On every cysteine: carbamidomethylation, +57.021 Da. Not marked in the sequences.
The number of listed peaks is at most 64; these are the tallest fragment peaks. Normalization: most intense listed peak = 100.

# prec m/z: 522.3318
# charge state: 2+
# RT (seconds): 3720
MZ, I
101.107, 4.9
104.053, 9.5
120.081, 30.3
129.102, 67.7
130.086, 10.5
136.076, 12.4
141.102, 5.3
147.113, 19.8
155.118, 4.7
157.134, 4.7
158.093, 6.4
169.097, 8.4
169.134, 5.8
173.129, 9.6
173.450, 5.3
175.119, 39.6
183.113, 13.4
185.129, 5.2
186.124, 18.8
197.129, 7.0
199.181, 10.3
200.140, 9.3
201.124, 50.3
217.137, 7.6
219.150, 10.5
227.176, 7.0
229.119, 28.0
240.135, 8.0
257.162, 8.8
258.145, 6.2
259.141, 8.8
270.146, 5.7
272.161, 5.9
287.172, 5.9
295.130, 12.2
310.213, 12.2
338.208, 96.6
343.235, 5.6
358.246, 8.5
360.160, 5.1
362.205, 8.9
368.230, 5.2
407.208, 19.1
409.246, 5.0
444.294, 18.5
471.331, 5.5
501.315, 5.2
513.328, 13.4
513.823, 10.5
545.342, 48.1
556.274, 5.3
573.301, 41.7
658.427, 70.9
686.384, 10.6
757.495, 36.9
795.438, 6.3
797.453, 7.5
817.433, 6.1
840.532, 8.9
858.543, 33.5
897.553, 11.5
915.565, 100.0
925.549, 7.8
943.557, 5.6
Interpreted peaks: 175.119 [y_1]; 444.294 [y_4]; 545.342 [y_5]; 658.427 [y_6]; 757.495 [y_7]; 858.543 [y_8]; 915.565 [y_9]; 186.124 [b_2]; 287.172 [b_3]; 158.093 [y_1-NH3]; 257.162 [y_2-NH3]; 840.532 [y_8-H2O]; 897.553 [y_9-H2O]; 169.097 [b_2-NH3]; 270.146 [b_3-NH3]; 368.230 [b_4-H2O]; 101.107 [a_1]; 513.328 [p-H2O^2]; 513.823 [p-NH3^2]; 173.129 [int. TV-CO]; 183.113 [int. TV-H2O]; 201.124 [int. TV]; 240.135 [int. GTV-H2O]; 258.145 [int. GTV]; 272.161 [int. LTG]
Call: KGTVLTGLVR - 99%
Mods: none; Elemental formula: C46H86N14O13; Theoretical neutral mass: 1042.6499 Da; Explained intensity: 50%; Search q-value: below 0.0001; Protein match: Acetyltransferase, GNAT family (HMPREF0397_1739, D5REV4); Protein positions: 140-149; Protein's organism: Fusobacterium nucleatum; Neutral mass: 1042.649 Da; Stretches of unproven order: G7-V9

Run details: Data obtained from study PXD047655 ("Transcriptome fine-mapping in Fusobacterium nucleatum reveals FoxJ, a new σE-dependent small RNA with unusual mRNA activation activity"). Organism: Fusobacterium nucleatum subsp. nucleatum ATCC 23726. Sample details: strain: ATCC 23726; material: cells; genome: NZ_CP028109.1. The enzyme used for digestion was trypsin. Tandem mass spectra were obtained on Orbitrap Fusion by means of HCD fragmentation.